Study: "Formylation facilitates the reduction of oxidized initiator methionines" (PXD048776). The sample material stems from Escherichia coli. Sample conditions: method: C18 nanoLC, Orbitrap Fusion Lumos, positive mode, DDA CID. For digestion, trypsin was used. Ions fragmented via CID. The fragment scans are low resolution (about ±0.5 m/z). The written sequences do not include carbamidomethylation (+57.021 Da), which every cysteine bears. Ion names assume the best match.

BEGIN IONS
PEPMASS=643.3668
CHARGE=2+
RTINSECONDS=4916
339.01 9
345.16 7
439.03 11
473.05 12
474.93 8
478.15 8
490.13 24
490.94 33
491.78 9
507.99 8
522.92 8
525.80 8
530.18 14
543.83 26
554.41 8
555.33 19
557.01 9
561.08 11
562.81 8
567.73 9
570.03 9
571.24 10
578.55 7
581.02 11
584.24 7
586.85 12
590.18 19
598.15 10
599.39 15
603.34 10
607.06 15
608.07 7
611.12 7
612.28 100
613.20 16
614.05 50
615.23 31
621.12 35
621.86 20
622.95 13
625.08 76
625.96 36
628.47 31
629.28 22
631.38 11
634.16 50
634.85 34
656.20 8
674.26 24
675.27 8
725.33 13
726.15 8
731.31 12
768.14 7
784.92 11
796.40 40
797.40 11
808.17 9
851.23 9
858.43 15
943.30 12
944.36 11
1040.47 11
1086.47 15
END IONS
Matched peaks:
345.16,y3
555.33,y5
612.28,y6
725.33,y7
796.40,y8
507.99,y9++
490.13,b4
561.08,b5
674.26,b6
731.31,b7
1040.47,b10
656.20,b6-H2O
634.16,precursor-H2O++
613.20,y6 13C
675.27,b6 13C
726.15,y7 13C
797.40,y8 13C
Peptide: ASIW[Dioxidation]ALGPLVAR
How sure: 0.85
Close rivals: another sequence or form - 0.15
Mods: dioxidation on W4; Formula: C59H96N16O16; Calculated monoisotopic mass: 1284.7190 Da; Precursor mass error: +0.0 ppm; Backbone bonds with an ion: 7 of 11; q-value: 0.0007; Protein's organism: Escherichia coli; Observed mass: 1284.719 Da; Order not shown by the fragments: A1-I3, P8-L9, A11-R12